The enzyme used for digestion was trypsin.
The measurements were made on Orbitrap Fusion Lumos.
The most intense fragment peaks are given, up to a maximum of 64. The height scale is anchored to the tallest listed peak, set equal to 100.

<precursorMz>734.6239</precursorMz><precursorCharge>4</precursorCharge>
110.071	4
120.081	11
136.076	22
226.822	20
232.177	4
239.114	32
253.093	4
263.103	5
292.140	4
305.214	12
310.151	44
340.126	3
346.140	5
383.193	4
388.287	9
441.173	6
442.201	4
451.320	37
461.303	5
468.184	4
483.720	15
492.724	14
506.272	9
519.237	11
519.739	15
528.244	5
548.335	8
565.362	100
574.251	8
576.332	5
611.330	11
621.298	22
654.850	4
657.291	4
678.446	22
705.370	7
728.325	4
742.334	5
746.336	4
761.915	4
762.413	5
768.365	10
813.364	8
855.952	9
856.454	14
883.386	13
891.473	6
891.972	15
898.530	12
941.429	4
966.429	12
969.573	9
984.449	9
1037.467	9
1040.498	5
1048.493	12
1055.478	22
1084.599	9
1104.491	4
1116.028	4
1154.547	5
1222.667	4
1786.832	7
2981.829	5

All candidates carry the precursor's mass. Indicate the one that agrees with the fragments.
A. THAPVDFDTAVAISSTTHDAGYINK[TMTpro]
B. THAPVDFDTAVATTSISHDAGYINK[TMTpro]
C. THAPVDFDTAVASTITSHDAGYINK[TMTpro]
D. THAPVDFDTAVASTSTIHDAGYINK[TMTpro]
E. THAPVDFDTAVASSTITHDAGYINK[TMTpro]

Choose C, THAPVDFDTAVASTITSHDAGYINK[TMTpro]. b and y ions with a match: 21 for A, 22 for B, 24 for C, 22 for D and 21 for E.

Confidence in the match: 99%
Ions assigned: {"110.071": "imm(H)", "120.081": "imm(F)", "136.076": "imm(Y)", "239.114": "b2+", "253.093": "int(HD)", "263.103": "int(DF)", "292.140": "b3-H2O+", "305.214": "tag ion", "310.151": "b3+", "340.126": "int(SHD)", "383.193": "int(APVD)", "441.173": "int(TSHD)", "442.201": "b8++", "451.320": "y1+", "483.720": "b9-H2O++", "492.724": "b9++", "506.272": "b5+", "519.237": "b10-H2O++", "528.244": "b10++", "548.335": "y2-NH3+", "565.362": "y2+", "574.251": "int(PVDFD)", "611.330": "y8++", "621.298": "b6+", "654.850": "y9++", "678.446": "y3+", "705.370": "y10++", "761.915": "y11++", "762.413": "y11++ 13C", "768.365": "b7+", "855.952": "y13++", "856.454": "y13++ 13C", "883.386": "b8+", "891.473": "y14++", "898.530": "y5+", "966.429": "b9-H2O+", "969.573": "y6+", "984.449": "b9+", "1037.467": "b10-H2O+", "1055.478": "b10+", "1084.599": "y7+", "1154.547": "b11+"}